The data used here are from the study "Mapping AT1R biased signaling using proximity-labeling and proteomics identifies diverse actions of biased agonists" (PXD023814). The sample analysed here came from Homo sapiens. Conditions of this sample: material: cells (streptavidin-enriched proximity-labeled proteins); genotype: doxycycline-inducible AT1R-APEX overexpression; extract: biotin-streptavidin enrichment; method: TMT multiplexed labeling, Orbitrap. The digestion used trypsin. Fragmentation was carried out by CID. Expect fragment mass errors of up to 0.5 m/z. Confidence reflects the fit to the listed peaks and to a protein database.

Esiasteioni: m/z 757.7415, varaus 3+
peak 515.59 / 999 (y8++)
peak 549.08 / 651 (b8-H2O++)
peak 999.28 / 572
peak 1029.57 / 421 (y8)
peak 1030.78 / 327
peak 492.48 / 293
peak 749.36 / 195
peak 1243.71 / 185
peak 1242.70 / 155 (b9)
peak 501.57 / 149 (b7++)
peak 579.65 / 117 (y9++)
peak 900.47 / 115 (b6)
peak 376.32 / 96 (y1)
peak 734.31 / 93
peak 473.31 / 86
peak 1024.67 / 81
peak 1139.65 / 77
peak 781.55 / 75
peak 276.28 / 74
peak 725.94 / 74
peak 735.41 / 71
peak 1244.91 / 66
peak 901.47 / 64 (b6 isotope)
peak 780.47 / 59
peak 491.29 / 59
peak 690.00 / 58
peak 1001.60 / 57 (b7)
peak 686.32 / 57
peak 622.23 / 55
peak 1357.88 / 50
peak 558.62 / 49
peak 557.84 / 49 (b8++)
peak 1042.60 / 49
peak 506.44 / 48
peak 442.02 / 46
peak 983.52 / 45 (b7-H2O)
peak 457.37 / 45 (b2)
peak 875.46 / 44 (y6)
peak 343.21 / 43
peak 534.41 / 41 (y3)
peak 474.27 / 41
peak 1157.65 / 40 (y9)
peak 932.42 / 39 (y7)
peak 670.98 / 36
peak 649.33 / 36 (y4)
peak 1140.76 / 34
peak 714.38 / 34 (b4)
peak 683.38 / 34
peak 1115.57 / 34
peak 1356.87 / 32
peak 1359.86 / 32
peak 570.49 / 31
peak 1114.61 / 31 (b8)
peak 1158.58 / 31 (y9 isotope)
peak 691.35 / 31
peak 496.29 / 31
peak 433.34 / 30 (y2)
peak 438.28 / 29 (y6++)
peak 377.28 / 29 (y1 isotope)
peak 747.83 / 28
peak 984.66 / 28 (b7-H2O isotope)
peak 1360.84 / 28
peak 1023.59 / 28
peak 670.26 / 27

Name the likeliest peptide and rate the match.
1. [TMT6plex]-NLPC[Carbamidomethyl]SVTLQPGPEDTGK[TMT6plex] | firm, 99%

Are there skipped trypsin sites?
None.

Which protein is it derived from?
Beta-arrestin-2 (ARRB2, P32121), residues 123 to 139 (other genes whose proteins hold it: 1).

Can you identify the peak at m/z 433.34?
m/z 433.34 is assigned as y2, that is, the last 2 residues (GK), charge 1+.